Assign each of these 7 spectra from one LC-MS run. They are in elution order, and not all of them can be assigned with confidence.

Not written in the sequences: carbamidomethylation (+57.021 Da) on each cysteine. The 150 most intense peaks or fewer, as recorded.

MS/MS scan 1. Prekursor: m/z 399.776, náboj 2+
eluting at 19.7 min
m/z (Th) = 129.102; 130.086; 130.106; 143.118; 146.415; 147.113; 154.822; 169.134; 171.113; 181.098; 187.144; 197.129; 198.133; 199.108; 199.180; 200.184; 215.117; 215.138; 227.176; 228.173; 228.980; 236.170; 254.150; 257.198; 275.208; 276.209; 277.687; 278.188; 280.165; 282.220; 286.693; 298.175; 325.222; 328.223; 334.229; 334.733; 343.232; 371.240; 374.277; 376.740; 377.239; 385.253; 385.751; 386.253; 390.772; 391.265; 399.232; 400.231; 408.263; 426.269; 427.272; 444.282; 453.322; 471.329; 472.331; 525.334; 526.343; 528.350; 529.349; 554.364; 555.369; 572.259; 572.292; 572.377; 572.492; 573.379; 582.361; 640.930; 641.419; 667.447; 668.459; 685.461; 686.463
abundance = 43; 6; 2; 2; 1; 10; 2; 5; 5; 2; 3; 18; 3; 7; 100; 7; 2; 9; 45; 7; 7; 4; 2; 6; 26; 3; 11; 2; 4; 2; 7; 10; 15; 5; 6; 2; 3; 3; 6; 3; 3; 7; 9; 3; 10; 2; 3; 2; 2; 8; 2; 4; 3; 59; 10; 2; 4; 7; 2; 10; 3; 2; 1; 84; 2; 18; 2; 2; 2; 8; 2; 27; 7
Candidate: LLTPVKK (90%)
Modifications: none; Elemental formula: C38H71N9O9; Matched intensity: 88%; Observed mass: 797.537 Da
Peaks accounted for: 199.180 is a2; 572.377 is y5; 471.329 is y4; 227.176 is b2; 129.102 is y1-H2O; 685.461 is y6; 275.208 is y2; 573.379 is y5 iso1; 197.129 is int PV; 325.222 is int PVK; 277.687 is y5-H2O++; 472.331 is y4 iso1; 147.113 is y1; 554.364 is y5-H2O; 390.772 is precursor-H2O++; 298.175 is int TPV; 215.138 is int LT; 426.269 is int TPVK; 667.447 is y6-H2O; 199.108 is int TP; 200.184 is a2 iso1; 228.173 is int VK; 286.693 is y5++; 686.463 is y6 iso1; 374.277 is y3; 257.198 is y2-H2O; 334.229 is y6-H2O++; 130.086 is y1-NH3; 169.134 is int PV-CO; 328.223 is b3; 171.113 is int TP-CO; 236.170 is y4++; 280.165 is int TPV-H2O; 453.322 is y4-H2O; 555.369 is y5-H2O iso1; 276.209 is y2 iso1; 343.232 is y6++; 198.133 is int PV iso1; 187.144 is int LT-CO; 130.106 is y1-H2O iso1; 278.188 is y5-H2O++ iso1; 427.272 is int TPVK iso1; 391.265 is precursor-NH3++; 181.098 is int TP-H2O; 334.733 is y6-H2O++ iso1

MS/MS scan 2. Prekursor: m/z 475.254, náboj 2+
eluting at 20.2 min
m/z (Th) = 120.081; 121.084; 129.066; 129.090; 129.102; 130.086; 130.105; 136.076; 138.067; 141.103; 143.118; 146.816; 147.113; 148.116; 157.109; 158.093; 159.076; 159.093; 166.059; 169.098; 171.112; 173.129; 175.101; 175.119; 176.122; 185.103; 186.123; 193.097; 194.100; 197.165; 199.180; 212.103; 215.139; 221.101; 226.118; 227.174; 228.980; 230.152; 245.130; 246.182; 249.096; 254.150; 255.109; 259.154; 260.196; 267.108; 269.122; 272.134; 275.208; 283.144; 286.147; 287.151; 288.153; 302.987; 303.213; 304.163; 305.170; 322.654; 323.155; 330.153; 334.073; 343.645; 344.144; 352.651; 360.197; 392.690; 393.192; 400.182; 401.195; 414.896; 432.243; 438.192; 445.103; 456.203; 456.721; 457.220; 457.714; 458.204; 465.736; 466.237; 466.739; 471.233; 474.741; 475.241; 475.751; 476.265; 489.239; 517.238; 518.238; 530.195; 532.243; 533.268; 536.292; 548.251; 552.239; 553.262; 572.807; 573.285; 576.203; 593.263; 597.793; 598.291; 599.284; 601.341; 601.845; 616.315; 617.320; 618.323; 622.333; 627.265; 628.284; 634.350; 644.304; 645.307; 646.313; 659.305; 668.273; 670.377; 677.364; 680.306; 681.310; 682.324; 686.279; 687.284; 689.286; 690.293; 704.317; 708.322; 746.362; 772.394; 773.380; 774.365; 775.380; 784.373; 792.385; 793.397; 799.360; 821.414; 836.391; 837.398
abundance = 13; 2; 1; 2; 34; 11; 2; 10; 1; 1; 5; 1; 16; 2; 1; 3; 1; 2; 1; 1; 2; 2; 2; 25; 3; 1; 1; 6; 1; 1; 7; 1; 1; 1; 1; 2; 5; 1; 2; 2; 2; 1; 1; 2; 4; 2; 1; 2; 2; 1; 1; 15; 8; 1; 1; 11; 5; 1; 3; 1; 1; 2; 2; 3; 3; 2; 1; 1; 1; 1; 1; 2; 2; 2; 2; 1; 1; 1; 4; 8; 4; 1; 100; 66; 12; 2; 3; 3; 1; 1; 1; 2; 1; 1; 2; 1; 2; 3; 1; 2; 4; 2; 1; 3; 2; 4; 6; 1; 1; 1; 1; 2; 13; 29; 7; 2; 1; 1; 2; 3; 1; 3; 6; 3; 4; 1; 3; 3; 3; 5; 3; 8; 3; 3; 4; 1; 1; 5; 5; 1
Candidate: KLDSEMVK (55%); alternatively something else (45%)
Observed mass: 948.493 Da
Peaks accounted for: 129.102 is y1-H2O; 147.113 is y1; 287.151 is b5++; 130.086 is y1-NH3; 821.414 is y7; 708.322 is y6; 489.239 is y4-NH3; 704.317 is b6; 573.285 is b5; 360.197 is y3-NH3; 130.105 is y1-H2O iso1; 246.182 is y2; 148.116 is y1 iso1

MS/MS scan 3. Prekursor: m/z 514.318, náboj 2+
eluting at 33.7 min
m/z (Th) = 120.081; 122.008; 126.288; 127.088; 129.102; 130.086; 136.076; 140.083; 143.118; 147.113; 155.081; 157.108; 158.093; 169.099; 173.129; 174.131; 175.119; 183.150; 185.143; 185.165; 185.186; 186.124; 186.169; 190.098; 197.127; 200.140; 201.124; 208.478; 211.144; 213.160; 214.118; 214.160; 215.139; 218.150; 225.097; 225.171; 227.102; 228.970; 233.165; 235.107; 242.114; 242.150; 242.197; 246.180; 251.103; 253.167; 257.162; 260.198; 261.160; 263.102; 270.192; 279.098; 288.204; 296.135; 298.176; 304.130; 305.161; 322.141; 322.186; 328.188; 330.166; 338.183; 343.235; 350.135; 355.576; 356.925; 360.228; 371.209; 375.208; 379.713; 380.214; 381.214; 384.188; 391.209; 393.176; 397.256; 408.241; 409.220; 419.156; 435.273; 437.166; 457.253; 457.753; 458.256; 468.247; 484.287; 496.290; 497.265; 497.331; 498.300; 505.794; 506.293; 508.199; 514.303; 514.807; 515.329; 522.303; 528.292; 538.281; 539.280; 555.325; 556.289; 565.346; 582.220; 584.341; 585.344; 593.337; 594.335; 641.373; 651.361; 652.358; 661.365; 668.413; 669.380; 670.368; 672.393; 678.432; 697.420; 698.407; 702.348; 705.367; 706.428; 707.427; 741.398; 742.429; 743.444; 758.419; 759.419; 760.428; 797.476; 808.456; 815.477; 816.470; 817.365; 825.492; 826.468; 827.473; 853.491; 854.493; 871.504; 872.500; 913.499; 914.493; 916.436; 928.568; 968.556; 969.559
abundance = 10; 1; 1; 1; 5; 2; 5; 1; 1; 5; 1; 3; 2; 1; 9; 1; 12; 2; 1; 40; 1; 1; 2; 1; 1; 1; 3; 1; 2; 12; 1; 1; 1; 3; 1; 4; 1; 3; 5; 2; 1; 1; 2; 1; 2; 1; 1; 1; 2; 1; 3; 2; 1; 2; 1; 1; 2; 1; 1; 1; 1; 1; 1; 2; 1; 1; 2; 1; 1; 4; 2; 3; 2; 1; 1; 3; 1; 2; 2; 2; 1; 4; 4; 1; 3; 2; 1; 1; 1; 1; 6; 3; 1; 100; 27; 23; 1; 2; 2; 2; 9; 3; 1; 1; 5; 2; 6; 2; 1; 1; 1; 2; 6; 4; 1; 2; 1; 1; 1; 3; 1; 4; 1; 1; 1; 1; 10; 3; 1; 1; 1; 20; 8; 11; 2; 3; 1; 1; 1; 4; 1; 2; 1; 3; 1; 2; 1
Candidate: unidentified
Observed mass: 1026.621 Da
Some peaks fit a peptide that may have been co-isolated: RLPPEIFR/2 at m/z 514.31, with 175.119 is y1; 270.192 is b2; 322.186 is y2; 435.273 is y3; 593.337 is b5; 661.365 is y5; 706.428 is b6; 758.419 is y6; 853.491 is b7; 871.504 is y7

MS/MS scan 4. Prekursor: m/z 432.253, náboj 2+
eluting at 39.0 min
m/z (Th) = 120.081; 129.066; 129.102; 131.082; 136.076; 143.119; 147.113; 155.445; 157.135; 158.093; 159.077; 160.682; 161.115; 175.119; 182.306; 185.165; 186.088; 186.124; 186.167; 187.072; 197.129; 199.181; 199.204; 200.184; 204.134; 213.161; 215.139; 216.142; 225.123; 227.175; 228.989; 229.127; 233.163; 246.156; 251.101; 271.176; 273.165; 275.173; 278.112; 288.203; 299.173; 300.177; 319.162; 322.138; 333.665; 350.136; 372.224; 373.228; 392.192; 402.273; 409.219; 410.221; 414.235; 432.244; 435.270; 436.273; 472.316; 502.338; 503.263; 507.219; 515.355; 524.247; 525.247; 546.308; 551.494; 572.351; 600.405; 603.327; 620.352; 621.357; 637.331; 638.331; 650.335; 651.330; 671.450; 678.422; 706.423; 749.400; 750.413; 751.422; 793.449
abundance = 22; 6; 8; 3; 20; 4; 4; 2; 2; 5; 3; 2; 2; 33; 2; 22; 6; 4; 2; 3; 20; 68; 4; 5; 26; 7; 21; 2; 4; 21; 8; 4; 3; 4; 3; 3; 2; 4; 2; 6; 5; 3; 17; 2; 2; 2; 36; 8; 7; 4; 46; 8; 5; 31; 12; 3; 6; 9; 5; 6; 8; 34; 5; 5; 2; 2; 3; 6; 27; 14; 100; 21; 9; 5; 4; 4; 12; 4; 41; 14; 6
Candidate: ILIDYAR (95%)
Modifications: none; Elemental formula: C40H66N10O11; Matched intensity: 48%; Observed mass: 862.491 Da
Peaks accounted for: 637.331 is y5; 199.181 is a2; 409.219 is y3; 750.413 is y6; 524.247 is y4; 175.119 is y1; 638.331 is y5 iso1; 227.175 is b2; 136.076 is Y immonium; 751.422 is y6 iso1; 410.221 is y3 iso1; 392.192 is y3-NH3; 507.219 is y4-NH3; 158.093 is y1-NH3; 525.247 is y4 iso1; 200.184 is a2 iso1; 229.127 is y2-NH3; 246.156 is y2; 350.136 is int DYA
Likely interfering peptide: IVFMPAGK/2 at m/z 431.75, with 147.113 is y1; 204.134 is y2; 213.161 is b2; 275.173 is y3; 372.224 is y4; 503.263 is y5; 650.335 is y6; 749.400 is y7

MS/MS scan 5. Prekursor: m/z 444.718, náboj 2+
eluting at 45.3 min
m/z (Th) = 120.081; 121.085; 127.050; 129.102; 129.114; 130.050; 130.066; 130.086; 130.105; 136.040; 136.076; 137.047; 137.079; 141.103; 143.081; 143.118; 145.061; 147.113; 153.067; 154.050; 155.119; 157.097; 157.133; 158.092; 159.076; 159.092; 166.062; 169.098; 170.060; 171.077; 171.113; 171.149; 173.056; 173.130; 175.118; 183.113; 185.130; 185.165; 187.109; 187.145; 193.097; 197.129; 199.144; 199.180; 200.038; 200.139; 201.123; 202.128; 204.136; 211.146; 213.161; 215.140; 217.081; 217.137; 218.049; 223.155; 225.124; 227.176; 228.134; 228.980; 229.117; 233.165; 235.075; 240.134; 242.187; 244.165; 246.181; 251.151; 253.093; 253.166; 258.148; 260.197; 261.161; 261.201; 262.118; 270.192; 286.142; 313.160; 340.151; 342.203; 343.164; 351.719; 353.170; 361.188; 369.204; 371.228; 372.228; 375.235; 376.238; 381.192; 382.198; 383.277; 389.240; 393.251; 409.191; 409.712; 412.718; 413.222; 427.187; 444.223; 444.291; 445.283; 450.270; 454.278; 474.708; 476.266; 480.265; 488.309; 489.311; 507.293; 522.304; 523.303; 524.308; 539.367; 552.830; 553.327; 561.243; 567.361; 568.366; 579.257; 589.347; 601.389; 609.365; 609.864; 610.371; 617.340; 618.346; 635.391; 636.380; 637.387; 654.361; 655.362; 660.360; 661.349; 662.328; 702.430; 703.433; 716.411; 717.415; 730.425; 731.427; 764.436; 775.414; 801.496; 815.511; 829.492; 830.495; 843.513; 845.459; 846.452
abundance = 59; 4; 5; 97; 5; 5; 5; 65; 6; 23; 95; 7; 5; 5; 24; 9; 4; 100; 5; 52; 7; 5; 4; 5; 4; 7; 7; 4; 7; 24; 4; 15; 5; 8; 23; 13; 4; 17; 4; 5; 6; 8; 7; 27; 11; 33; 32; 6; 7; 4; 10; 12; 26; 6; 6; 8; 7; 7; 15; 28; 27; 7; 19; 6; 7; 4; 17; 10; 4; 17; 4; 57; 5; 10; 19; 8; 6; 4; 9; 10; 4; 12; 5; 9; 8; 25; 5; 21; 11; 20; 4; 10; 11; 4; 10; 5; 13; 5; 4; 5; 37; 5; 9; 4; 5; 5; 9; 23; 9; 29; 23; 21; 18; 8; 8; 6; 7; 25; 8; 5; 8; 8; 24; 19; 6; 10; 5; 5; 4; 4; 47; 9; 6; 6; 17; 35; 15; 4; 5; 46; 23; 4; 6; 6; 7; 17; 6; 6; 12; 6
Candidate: SM(+15.99)FGGFVK (85%); alternatively something else (15%)
Modifications: oxidation on M2; Elemental formula: C41H61N9O11S; Matched intensity: 24%; Observed mass: 887.421 Da
Peaks accounted for: 147.113 is y1; 129.102 is y1-H2O; 130.086 is y1-NH3; 120.081 is F immonium; 654.361 is y6; 507.293 is y5; 171.077 is b2-CH4SO; 235.075 is b2; 246.181 is y2; 412.718 is precursor-CH4SO++; 655.362 is y6 iso1; 450.270 is y4; 413.222 is precursor-CH4SO++ iso1; 579.257 is b6-CH4SO; 121.085 is F immonium iso1; 393.251 is y3
Likely interfering peptide: ILRPSYLVELK/3 at m/z 444.27, with 227.176 is b2; 260.197 is y2; 383.277 is b3; 389.240 is y3; 488.309 is y4; 567.361 is b5; 601.389 is y5; 730.425 is b6; 843.513 is b7

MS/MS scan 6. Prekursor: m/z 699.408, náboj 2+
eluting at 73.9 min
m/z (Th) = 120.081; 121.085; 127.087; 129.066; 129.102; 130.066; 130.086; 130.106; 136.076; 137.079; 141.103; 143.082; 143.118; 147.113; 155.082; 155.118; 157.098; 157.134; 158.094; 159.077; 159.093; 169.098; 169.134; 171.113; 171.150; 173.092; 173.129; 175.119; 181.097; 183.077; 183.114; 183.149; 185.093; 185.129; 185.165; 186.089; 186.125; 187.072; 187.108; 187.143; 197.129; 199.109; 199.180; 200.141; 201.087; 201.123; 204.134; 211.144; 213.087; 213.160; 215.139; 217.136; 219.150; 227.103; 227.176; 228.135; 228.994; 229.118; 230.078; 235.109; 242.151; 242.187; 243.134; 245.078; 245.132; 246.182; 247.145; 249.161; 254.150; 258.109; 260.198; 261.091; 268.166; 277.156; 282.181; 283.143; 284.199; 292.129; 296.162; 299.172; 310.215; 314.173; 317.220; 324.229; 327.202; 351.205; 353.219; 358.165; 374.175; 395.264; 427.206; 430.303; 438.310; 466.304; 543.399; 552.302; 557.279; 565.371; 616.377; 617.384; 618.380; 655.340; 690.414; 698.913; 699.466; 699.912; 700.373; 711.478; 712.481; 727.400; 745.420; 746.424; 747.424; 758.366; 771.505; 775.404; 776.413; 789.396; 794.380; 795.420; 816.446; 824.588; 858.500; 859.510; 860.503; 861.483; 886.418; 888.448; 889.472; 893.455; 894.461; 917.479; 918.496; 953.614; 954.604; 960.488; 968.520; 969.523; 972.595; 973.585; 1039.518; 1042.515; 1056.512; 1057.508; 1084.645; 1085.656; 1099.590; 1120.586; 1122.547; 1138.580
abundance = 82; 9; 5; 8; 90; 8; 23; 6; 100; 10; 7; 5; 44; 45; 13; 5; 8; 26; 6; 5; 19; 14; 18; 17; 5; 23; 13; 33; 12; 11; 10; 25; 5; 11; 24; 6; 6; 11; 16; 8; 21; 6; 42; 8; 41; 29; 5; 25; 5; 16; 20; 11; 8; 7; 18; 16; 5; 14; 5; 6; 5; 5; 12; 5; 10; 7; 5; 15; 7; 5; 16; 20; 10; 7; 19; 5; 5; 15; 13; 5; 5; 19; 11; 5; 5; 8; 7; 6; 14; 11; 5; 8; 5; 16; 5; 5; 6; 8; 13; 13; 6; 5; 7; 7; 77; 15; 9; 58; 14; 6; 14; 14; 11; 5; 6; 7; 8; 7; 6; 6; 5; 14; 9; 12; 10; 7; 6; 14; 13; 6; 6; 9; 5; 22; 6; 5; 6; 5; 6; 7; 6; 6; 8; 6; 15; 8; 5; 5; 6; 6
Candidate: EALMEIPALIAVK (98%)
Modifications: none; Elemental formula: C64H112N14O18S; Matched intensity: 22%; Observed mass: 1396.801 Da
Peaks accounted for: 129.102 is y1-H2O; 711.478 is y7; 147.113 is y1; 201.087 is b2; 173.092 is a2; 130.086 is y1-NH3; 953.614 is y9; 314.173 is b3; 1084.645 is y10; 712.481 is y7 iso1; 296.162 is b3-H2O; 183.077 is b2-H2O; 317.220 is y3; 1085.656 is y10 iso1; 430.303 is y4; 246.182 is y2; 130.106 is y1-H2O iso1; 968.520 is b9; 427.206 is b4-H2O; 969.523 is b9 iso1

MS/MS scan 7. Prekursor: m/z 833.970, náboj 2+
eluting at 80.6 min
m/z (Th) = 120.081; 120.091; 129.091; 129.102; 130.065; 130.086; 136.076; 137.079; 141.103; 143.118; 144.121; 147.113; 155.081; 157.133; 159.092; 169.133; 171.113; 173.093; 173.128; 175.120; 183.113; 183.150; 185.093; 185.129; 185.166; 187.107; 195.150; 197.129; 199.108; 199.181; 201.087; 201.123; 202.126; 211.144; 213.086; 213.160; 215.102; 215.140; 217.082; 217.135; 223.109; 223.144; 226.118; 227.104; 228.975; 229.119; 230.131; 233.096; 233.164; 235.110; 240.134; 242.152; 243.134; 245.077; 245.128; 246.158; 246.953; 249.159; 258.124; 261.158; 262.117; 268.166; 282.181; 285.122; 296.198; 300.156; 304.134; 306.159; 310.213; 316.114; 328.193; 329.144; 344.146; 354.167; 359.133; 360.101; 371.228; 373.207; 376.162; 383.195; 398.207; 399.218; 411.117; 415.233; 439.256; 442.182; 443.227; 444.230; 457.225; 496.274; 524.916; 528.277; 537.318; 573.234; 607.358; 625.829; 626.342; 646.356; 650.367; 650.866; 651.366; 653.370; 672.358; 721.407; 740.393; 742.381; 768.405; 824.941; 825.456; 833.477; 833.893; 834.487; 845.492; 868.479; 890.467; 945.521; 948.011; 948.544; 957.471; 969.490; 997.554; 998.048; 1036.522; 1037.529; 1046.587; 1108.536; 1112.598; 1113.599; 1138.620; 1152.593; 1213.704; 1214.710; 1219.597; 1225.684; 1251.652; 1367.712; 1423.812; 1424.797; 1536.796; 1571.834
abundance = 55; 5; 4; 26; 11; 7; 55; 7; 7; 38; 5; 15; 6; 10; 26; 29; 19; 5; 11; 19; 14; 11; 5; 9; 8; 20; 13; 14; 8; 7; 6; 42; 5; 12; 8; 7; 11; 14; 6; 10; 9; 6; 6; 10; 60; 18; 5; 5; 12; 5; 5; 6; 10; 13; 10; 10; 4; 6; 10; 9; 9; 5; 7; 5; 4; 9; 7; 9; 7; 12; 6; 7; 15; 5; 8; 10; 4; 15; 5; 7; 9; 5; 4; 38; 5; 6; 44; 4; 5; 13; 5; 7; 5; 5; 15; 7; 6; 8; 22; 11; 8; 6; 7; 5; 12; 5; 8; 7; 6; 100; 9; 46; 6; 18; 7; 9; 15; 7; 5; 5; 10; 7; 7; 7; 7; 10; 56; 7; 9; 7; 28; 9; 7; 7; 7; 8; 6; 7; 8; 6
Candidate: none found
Observed mass: 1665.925 Da

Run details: Recorded for this sample: organism: Metallosphaera javensis; material: whole cells; treatment: none (host monoculture). The proteins were cleaved with trypsin. Mass spectrometer Orbitrap Exploris 480, fragmentation HCD.